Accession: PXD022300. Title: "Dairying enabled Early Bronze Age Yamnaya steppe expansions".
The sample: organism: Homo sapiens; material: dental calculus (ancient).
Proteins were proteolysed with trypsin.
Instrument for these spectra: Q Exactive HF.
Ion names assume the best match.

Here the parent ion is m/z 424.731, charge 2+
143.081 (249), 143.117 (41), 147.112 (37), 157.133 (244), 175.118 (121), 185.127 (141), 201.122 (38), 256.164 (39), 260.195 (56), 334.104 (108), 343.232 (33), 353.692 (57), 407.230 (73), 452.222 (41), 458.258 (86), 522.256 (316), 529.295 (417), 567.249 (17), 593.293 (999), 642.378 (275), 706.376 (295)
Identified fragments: 147.11: y1 +K, 260.20: y2 +L, 407.23: y3 +M[+15.9949], 522.26: y4 +D, 593.29: y5 +A, 706.38: y6 +I, 353.69: y6^2, 143.08: b2 +AA, 256.16: b3 +I, 343.23: y3-CH4SO, 458.26: y4-CH4SO, 529.30: y5-CH4SO, 642.38: y6-CH4SO, 157.13: internal AI-CO, 185.13: internal AI, 334.10: internal ADM[+15.9949]
Top hit: AAIADM[+15.9949]LK
Certainty: 0.99
Modified residues: oxidation on M6 | Cleavages seen: 6 of 7 | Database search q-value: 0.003 | Neutral mass: 847.447 Da | Order taken from the database: none